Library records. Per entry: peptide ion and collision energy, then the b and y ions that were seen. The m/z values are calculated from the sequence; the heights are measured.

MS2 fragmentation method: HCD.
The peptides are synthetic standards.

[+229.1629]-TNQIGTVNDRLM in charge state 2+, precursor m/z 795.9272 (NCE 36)
150.058  30 "y1"
263.142  100 "y2"
331.218  300 "b1"
419.243  1000 "y3"
445.261  250 "b2"
534.270  40 "y4"
573.319  630 "b3"
648.313  70 "y5"
664.860  620 "b10²⁺"
686.403  400 "b4"
721.402  110 "b11²⁺"
743.425  190 "b5"
747.382  60 "y6"
844.473  330 "b6"
848.429  50 "y7"
905.451  410 "y8"
943.541  130 "b7"
1018.535  140 "y9"
1057.584  80 "b8"
1146.594  90 "y10"
1172.611  220 "b9"
1260.636  130 "y11"

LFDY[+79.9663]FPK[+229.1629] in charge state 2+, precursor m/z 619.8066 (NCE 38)
261.160  70 "b2"
376.187  120 "b3"
376.276  210 "y1"
473.328  1000 "y2"
619.216  20 "b4"
620.397  170 "y3"
863.427  60 "y4"
978.453  90 "y5"

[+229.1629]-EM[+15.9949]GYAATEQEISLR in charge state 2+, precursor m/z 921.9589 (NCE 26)
175.119  750 "y1"
288.203  136 "y2"
359.213  1000 "b1"
375.235  250 "y3"
488.319  795 "y4"
506.248  250 "b2"
563.270  91 "b3"
617.362  91 "y5"
726.333  409 "b4"
745.420  659 "y6"
797.370  364 "b5"
868.407  477 "b6"
874.463  227 "y7"
969.455  250 "b7"
975.511  318 "y8"
1046.548  341 "y9"
1098.497  455 "b8"
1117.585  568 "y10"
1226.556  136 "b9"
1280.648  409 "y11"
1337.670  409 "y12"
1355.599  477 "b10"
1468.683  250 "b11"
1484.705  295 "y13"
1555.715  136 "b12"
1668.799  136 "b13"

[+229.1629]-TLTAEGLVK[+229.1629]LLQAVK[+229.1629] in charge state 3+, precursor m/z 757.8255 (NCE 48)
331.218  930 "b1"
376.276  1000 "y1"
444.302  510 "b2"
475.344  360 "y2"
545.350  450 "b3"
546.381  400 "y3"
616.387  240 "b4"
629.437  40 "y7²⁺"
674.440  240 "y4"
678.971  40 "y8²⁺"
686.434  350 "b9²⁺"
742.976  130 "b10²⁺"
745.429  300 "b5"
764.024  30 "y10²⁺"
787.524  190 "y5"
799.518  80 "b11²⁺"
802.451  550 "b6"
863.548  60 "b12²⁺"
864.063  60 "y12²⁺"
900.608  120 "y6"
915.535  330 "b7"
1014.603  200 "b8"